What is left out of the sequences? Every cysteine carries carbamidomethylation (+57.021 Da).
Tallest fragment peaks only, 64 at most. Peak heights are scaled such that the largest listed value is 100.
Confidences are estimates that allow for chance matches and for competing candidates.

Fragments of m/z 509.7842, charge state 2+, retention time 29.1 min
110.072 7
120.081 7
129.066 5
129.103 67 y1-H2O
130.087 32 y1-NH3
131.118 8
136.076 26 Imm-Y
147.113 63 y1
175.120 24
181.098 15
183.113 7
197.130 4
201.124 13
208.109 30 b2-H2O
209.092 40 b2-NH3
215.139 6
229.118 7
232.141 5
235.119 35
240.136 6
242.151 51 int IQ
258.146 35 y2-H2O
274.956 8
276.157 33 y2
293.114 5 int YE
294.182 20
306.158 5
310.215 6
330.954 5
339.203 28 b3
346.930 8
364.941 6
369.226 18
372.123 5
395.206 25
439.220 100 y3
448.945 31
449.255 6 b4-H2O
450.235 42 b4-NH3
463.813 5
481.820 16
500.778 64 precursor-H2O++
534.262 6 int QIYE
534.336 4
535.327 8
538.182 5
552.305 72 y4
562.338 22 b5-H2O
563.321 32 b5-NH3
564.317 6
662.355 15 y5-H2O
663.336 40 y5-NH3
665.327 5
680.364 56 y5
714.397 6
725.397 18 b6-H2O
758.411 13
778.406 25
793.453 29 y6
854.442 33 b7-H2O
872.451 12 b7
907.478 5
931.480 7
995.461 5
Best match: QPIQIYEK
Match probability: 99%
PTMs: none
Molecular formula: C47H75N11O14
Observed mass: 1017.554 Da
Residues whose order the peaks leave open: Q1-P2

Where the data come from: The sample derives from Homo sapiens. How were the ions fragmented? By HCD.